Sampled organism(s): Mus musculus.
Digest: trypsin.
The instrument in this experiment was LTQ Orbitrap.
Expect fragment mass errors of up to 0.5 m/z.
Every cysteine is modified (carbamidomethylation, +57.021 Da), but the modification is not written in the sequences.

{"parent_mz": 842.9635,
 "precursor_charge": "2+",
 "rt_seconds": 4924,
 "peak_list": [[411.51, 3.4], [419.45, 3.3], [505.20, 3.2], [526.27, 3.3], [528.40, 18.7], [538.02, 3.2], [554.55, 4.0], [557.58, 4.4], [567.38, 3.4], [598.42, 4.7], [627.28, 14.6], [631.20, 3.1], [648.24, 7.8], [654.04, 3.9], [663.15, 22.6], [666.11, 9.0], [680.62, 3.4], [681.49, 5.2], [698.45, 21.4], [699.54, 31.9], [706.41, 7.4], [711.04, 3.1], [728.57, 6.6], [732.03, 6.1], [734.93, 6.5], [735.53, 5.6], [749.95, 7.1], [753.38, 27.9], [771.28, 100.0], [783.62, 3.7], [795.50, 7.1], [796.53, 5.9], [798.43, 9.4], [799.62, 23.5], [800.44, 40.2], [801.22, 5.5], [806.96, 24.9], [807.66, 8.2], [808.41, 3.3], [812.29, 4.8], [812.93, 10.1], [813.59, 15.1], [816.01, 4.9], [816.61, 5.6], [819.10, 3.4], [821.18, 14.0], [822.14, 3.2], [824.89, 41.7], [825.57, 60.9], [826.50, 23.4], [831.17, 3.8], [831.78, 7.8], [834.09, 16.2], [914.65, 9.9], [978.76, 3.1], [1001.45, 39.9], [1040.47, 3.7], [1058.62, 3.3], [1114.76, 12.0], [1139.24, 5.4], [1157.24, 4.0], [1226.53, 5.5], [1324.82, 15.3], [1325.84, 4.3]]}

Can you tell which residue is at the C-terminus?
Residue: arginine (R).

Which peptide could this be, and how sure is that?
1) SVSSPLLSTDAVSFLR(+6) (99%)

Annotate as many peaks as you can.
- 771.28: b8
- 1001.45: y9
- 753.38: b8-H2O
- 799.62: y15++
- 663.15: y12++
- 698.45: y6
- 528.40: y4
- 834.09: prec-H2O++
- 1324.82: y12
- 813.59: y7
- 627.28: y5
- 1114.76: y10
- 914.65: y8
- 706.41: y13++
- 795.50: y7-H2O
- 749.95: y14++
- 681.49: y6-NH3
- 1325.84: y12 isotope
- 1040.47: b11-H2O
- 680.62: y6-H2O
- 1058.62: b11

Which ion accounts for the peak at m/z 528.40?
That peak, m/z 528.40, is y4: the last 4 residues (SFLR), charge 1+.

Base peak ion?
What appears at m/z 771.28 is b8, namely the first 8 residues (SVSSPLLS), charge 1+.

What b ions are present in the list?
b8 and b11.

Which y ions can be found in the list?
y4, y5, y6, y7, y8, y9, y10, y12, y13, y14 and y15.